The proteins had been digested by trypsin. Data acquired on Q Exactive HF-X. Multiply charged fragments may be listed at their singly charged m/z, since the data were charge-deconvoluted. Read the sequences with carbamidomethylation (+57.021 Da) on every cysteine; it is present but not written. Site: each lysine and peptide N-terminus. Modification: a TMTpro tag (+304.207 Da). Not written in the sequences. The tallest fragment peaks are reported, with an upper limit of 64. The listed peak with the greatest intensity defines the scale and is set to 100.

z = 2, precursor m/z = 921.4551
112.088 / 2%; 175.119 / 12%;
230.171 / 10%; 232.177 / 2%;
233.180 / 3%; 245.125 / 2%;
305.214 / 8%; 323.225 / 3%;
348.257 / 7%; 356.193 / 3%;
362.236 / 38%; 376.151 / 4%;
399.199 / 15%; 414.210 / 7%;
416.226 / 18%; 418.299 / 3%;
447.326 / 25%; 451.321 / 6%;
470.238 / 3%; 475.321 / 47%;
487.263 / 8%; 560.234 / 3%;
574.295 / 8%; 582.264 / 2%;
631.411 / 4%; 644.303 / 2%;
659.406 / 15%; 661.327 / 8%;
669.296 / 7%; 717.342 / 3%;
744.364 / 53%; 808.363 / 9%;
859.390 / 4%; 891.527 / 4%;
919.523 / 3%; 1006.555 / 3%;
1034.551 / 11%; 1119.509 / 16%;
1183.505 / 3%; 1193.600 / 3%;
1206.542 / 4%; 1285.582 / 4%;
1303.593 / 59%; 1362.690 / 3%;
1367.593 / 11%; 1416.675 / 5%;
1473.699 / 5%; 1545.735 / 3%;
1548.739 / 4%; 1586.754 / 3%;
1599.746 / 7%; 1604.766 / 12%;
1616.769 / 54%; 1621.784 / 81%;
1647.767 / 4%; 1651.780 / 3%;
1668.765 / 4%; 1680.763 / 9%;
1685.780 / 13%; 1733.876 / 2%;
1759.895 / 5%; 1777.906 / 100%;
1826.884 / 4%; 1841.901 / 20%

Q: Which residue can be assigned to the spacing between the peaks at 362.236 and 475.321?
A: Subtraction gives 113.085, which matches the residue mass of leucine or isoleucine (L/I) (113.084).

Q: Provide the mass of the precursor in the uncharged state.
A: 1840.896 Da, which is the difference m/z − 1.00728 multiplied by 2.

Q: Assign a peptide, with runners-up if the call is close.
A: GLPSPYN[Deamidated]M[Oxidation]SSAPGSR
Posterior probability: 0.99
Runners-up: -

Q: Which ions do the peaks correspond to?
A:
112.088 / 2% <R-NH3 immonium>; 175.119 / 12% <y1>;
230.171 / 10% <?>; 232.177 / 2% <?>;
233.180 / 3% <?>; 245.125 / 2% <y2-NH3>;
305.214 / 8% <tag ion>; 323.225 / 3% <?>;
348.257 / 7% <?>; 356.193 / 3% <?>;
362.236 / 38% <b1>; 376.151 / 4% <internal PYN[Deamidated]>;
399.199 / 15% <y4-NH3>; 414.210 / 7% <?>;
416.226 / 18% <y4>; 418.299 / 3% <?>;
447.326 / 25% <a2>; 451.321 / 6% <?>;
470.238 / 3% <y5-NH3>; 475.321 / 47% <b2>;
487.263 / 8% <y5>; 560.234 / 3% <internal PSPYN[Deamidated]>;
574.295 / 8% <y6>; 582.264 / 2% <?>;
631.411 / 4% <a4>; 644.303 / 2% <y7-NH3>;
659.406 / 15% <b4>; 661.327 / 8% <y7>;
669.296 / 7% <?>; 717.342 / 3% <?>;
744.364 / 53% <y8-CH4SO>; 808.363 / 9% <y8>;
859.390 / 4% <y9-CH4SO>; 891.527 / 4% <a6>;
919.523 / 3% <b6>; 1006.555 / 3% <a7>;
1034.551 / 11% <b7>; 1119.509 / 16% <y11-CH4SO>;
1183.505 / 3% <y11>; 1193.600 / 3% <?>;
1206.542 / 4% <y12-CH4SO>; 1285.582 / 4% <?>;
1303.593 / 59% <y13-CH4SO>; 1362.690 / 3% <b11-CH4SO>;
1367.593 / 11% <y13>; 1416.675 / 5% <y14-CH4SO>;
1473.699 / 5% <?>; 1545.735 / 3% <?>;
1548.739 / 4% <?>; 1586.754 / 3% <?>;
1599.746 / 7% <?>; 1604.766 / 12% <?>;
1616.769 / 54% <?>; 1621.784 / 81% <?>;
1647.767 / 4% <?>; 1651.780 / 3% <?>;
1668.765 / 4% <?>; 1680.763 / 9% <?>;
1685.780 / 13% <?>; 1733.876 / 2% <?>;
1759.895 / 5% <?>; 1777.906 / 100% <?>;
1826.884 / 4% <?>; 1841.901 / 20% <parent>

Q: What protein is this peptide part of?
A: Desmoplakin (DSP, P15924), residues 2812 to 2826.